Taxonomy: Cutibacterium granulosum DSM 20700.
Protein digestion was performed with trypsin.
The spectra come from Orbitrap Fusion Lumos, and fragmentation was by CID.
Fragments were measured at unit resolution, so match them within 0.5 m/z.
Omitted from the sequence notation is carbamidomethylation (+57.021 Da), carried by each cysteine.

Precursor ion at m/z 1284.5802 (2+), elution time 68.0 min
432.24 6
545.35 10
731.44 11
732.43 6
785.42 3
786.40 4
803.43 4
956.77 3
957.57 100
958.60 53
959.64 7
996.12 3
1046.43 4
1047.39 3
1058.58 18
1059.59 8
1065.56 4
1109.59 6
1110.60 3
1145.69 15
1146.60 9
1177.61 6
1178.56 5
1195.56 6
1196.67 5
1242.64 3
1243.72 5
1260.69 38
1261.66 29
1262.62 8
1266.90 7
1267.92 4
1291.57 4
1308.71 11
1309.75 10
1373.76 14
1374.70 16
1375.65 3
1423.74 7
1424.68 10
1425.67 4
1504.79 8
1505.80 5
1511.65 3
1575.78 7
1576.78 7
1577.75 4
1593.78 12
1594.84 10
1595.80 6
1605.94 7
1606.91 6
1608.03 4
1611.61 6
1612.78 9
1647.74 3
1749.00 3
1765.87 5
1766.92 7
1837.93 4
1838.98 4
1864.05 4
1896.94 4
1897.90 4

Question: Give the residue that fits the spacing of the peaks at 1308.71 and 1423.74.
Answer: Here the gap is 115.03, a match for aspartate (D) with its residue mass of 115.03.

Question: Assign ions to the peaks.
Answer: 432.24 -> y3, 545.35 -> y4, 731.44 -> y5, 732.43 -> y5 13C, 785.42 -> b7-H2O, 786.40 -> b7-NH3, 803.43 -> b7, 957.57 -> y7, 958.60 -> y7 13C, 1046.43 -> b9-H2O, 1047.39 -> b9-H2O 13C, 1058.58 -> y8, 1059.59 -> y8 13C, 1145.69 -> y9, 1146.60 -> y9 13C, 1177.61 -> b10-H2O, 1195.56 -> b10, 1196.67 -> b10 13C, 1242.64 -> y10-H2O, 1243.72 -> y10-NH3, 1260.69 -> y10, 1261.66 -> y10 13C, 1291.57 -> b11-NH3, 1308.71 -> b11, 1309.75 -> b11 13C, 1373.76 -> y11, 1423.74 -> b12, 1504.79 -> y12, 1505.80 -> y12 13C, 1593.78 -> b14-H2O, 1594.84 -> b14-H2O 13C, 1605.94 -> y13, 1606.91 -> y13 13C, 1611.61 -> b14, 1765.87 -> y14, 1837.93 -> b16, 1838.98 -> b16 13C, 1896.94 -> y15, 1897.90 -> y15 13C

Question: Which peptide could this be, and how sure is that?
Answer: VVTNEEMCTMIDSTPEWIEQR
Estimated probability: 99%
Alternative assignments: none in contention